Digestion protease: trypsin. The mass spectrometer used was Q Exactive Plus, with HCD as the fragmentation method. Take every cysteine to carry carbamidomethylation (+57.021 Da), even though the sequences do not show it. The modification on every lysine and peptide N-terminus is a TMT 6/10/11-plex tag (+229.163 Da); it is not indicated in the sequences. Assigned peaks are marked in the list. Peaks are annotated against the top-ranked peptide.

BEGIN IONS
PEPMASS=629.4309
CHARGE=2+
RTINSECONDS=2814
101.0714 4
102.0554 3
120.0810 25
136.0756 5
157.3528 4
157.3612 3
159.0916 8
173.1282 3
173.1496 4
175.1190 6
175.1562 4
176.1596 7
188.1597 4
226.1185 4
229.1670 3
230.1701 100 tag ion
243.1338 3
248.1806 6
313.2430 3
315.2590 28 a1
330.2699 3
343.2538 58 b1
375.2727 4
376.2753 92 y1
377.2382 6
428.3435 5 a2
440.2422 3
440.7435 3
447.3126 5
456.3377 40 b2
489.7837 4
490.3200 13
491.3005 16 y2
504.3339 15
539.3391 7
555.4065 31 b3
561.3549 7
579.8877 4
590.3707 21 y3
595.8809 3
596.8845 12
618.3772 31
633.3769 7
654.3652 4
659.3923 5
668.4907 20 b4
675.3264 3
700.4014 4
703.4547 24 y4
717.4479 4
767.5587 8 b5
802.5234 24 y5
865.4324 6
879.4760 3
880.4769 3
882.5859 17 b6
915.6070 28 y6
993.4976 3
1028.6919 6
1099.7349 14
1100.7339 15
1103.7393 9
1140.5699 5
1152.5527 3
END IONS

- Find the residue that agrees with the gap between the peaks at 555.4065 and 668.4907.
  The observed gap, 113.0842, agrees with the residue mass of leucine or isoleucine (L/I), 113.0841.

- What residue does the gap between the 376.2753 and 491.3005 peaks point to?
  Delta = 115.0252; match: aspartate (D) (residue mass 115.0269).

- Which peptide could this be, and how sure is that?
  IIVIVDK
How sure: 0.99

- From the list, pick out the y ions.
  y1, y2, y3, y4, y5 and y6.

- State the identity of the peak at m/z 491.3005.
  At m/z 491.3005 the ion is y2, which denotes the last 2 residues (DK), charge 1+.

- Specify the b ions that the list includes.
  b1, b2, b3, b4, b5 and b6.